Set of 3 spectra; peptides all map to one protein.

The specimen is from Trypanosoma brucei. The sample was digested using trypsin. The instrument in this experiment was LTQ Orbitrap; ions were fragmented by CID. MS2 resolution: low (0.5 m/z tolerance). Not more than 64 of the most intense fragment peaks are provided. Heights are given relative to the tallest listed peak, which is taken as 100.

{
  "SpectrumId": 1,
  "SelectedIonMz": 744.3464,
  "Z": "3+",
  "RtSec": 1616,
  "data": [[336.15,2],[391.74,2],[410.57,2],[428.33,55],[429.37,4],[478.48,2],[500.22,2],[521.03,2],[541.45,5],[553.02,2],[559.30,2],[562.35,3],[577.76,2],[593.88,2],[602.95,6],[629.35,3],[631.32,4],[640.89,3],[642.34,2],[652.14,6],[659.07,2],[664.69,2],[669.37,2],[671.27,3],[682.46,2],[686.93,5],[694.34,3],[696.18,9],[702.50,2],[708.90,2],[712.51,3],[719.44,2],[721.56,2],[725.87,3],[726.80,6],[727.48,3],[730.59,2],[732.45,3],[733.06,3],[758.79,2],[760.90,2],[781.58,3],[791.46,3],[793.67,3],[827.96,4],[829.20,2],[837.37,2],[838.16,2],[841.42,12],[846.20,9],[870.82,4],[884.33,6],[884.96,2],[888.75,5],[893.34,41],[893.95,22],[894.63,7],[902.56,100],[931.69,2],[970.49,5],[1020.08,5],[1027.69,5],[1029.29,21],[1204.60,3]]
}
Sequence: GM(+15.99)QHGDSVTFQGEGDQIPGVR, probability 0.99
Fragment annotation:
428.33	y4
541.45	y5 +I
669.37	y6 +Q
841.42	y8 +GD
1027.69	y10 +GE
702.50	y13++ +TFQ
642.34	b6
1204.60	b11
602.95	b11++
631.32	b12++ +G
696.18	b13++ +E
846.20	b16++ +GDQ
902.56	b17++ +I
1029.29	b20++ +PGV
893.34	b17-H2O++
429.37	y4 M+1

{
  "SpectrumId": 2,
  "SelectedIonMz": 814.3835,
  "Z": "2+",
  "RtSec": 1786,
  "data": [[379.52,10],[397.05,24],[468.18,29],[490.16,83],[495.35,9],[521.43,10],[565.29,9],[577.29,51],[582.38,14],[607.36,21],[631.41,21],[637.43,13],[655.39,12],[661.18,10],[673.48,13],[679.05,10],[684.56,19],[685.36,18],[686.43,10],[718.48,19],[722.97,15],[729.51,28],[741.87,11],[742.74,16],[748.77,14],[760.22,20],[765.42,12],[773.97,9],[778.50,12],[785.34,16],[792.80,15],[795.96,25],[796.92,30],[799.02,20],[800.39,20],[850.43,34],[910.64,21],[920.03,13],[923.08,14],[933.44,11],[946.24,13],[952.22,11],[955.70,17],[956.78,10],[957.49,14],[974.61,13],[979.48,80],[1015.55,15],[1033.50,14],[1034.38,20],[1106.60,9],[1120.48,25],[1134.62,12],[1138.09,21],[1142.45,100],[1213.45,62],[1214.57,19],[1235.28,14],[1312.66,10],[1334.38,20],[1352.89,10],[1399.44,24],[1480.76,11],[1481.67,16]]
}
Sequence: EVSVAYEC(+57.02)LSDVEK, probability 0.99
Fragment annotation:
490.16	y4
577.29	y5 +S
850.43	y7 +C(+57.02)L
979.48	y8 +E
1142.45	y9 +Y
1213.45	y10 +A
607.36	y10++
1312.66	y11 +V
1399.44	y12 +S
1481.67	b13
397.05	b4-H2O
468.18	b5-H2O
760.22	b7-H2O
1033.50	b9-H2O
1120.48	b10-H2O
1214.57	y10 M+1

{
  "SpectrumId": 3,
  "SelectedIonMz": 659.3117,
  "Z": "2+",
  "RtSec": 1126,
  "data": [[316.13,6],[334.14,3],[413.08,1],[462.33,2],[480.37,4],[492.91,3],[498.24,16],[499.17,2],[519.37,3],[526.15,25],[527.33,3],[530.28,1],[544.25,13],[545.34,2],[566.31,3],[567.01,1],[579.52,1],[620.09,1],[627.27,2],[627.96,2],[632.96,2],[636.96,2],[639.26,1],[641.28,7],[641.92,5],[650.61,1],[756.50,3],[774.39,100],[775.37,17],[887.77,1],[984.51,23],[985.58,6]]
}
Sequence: EGM(+15.99)PIPGTGGTER, probability 0.99
Fragment annotation:
462.33	y4
519.37	y5 +G
774.39	y8 +PGT
984.51	y10 +PI
492.91	y10++
566.31	y11++ +M(+15.99)
334.14	b3 +EGM(+15.99)
544.25	b5 +PI
641.28	b6 +P
756.50	y8-H2O
316.13	b3-H2O
526.15	b5-H2O
527.33	b5-H2O M+1
545.34	b5 M+1
775.37	y8 M+1
985.58	y10 M+1

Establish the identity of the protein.
Chaperone protein DnaJ, putative (30J2.30, Q585V4).

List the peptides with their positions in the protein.
EVSVAYECLSDVEK (53-66), GMQHGDSVTFQGEGDQIPGVR (218-238), EGMPIPGTGGTER (308-320).

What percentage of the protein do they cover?
Of 404 residues, they cover 48 (12%).